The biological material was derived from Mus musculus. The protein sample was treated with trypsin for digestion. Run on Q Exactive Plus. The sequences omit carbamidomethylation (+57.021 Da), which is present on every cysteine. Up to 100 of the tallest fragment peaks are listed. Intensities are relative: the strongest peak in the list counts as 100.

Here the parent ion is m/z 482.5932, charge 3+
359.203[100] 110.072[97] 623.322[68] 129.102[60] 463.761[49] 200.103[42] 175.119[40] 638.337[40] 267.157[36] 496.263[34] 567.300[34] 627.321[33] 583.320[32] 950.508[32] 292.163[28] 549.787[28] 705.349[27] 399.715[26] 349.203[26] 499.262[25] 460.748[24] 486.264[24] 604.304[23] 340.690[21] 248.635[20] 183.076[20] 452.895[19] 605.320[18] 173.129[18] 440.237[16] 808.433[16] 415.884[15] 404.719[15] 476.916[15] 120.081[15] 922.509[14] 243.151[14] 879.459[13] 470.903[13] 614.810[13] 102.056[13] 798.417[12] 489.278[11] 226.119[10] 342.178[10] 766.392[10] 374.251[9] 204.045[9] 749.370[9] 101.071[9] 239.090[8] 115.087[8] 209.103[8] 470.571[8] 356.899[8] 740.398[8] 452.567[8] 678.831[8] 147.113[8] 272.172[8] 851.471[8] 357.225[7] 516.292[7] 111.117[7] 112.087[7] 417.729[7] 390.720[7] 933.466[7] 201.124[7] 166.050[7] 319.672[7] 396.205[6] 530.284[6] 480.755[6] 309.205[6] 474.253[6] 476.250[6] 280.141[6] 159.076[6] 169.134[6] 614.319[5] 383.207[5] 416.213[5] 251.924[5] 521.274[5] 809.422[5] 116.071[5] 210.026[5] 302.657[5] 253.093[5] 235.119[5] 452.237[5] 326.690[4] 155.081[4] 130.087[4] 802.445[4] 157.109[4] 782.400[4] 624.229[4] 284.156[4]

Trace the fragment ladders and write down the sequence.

The precursor's neutral mass is 1444.758 Da, given m/z 482.5932 and charge 3+.

y ions: C-terminus first, starting mass water plus a proton (19.018):
y1 175.119: +156.101 = R
y3 359.203: +184.084 = perhaps P + S (order unknown)
y4 496.263: +137.060 = H
y5 567.300: +71.037 = A
y6 638.337: +71.037 = A
y7 766.392: +128.055 = Q
From the final y ion to the full peptide (MH+): 679.37 = a gap, not read here

b series (read from the N-terminus; start 1.007, a proton):
b2 201.124: +200.117 = perhaps L/I + S, or T + V (order unknown)
b3 357.225: +156.101 = R
b4 486.264: +129.039 = E
b5 583.320: +97.056 = P
b7 808.433: +225.113 = perhaps P + Q (order unknown)
b9 950.508: +142.075 = a gap consistent with A + A

Between the cleavages of b 583.320 and y 766.392, by the precursor mass: 97.06 = P

Partial sequence: [200.117 Da]REPPQAAH[184.084 Da]R.

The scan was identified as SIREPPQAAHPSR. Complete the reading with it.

200.117 = SI (calculated 200.116)
184.084 = PS (calculated 184.085)
Peptide mass: 1444.754 Da (calculated).

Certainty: confident
Peak labels:
101.071,immonium Q
102.056,immonium E
110.072,immonium H
112.087,immonium R-NH3
157.109,y1-H2O
173.129,a2
175.119,y1
200.103,internal QA
201.124,b2
209.103,internal AH
226.119,internal PQ
235.119,internal HP
248.635,y4²⁺
280.141,internal AAH
284.156,y5²⁺
292.163,b5²⁺
319.672,y6²⁺
340.690,b6²⁺
342.178,y3-NH3
357.225,b3
359.203,y3
383.207,internal REP
396.205,b7-NH3²⁺
404.719,b7²⁺
415.884,y11³⁺
440.237,b8²⁺
476.916,parent-NH3³⁺
480.755,y9²⁺
486.264,b4
496.263,y4
567.300,y5
583.320,b5
614.319,y11-H2O²⁺
614.810,y11-NH3²⁺
623.322,y11²⁺
627.321,b12-H2O²⁺
638.337,y6
749.370,y7-NH3
766.392,y7
808.433,b7
922.509,a9
950.508,b9